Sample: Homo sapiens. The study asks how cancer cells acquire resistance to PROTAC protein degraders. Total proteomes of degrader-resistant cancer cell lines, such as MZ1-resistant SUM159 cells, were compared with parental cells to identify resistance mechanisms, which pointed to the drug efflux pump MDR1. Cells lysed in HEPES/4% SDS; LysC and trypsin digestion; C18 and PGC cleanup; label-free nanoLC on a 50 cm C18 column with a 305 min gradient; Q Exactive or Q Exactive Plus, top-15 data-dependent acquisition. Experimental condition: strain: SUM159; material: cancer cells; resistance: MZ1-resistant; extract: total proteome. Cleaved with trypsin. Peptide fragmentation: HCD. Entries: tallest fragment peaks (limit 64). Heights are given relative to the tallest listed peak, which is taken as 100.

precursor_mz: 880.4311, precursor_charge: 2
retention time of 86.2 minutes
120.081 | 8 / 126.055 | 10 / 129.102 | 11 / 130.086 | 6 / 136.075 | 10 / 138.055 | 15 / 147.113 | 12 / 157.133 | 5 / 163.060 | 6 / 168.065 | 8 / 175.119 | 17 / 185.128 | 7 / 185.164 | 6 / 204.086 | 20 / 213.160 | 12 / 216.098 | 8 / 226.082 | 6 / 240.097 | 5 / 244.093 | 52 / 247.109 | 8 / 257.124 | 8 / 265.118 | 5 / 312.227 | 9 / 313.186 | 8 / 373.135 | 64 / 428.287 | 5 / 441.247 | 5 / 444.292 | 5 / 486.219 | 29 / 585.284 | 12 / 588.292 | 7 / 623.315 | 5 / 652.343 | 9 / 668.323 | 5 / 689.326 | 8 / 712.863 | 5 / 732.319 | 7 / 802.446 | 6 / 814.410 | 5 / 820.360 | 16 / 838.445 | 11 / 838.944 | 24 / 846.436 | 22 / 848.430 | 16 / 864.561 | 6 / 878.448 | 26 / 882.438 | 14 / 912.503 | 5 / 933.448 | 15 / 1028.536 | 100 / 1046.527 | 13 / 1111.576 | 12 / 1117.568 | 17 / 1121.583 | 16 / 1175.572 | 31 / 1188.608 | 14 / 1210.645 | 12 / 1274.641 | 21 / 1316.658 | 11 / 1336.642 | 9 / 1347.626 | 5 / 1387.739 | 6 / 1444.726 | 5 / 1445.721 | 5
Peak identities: {"175.12": "y1", "444.29": "y4", "802.45": "y7", "1028.54": "y9", "1175.57": "y10", "588.29": "y10++", "1274.64": "y11", "244.09": "b2", "373.14": "b3", "486.22": "b4", "585.28": "b5", "732.32": "b6", "1111.58": "y10-CH4SO", "1210.65": "y11-CH4SO", "814.41": "y14-H2O++", "226.08": "b2-H2O", "668.32": "b6-CH4SO", "216.10": "a2", "848.43": "p-CH4SO++", "185.16": "int. IV-CO", "213.16": "int. IV", "247.11": "int. VM(+15.99)"}
ID: NEEIVM(+15.99)PEEQTGLVR
Posterior probability: 0.99
Other possibilities: none in contention
Molecular formula: C73H122N20O28S; Backbone bonds with an ion: 8 of 14; Species: Homo sapiens; Order not fixed by the main ion series: N1-E2, P7-E8, E9-T11, G12-V14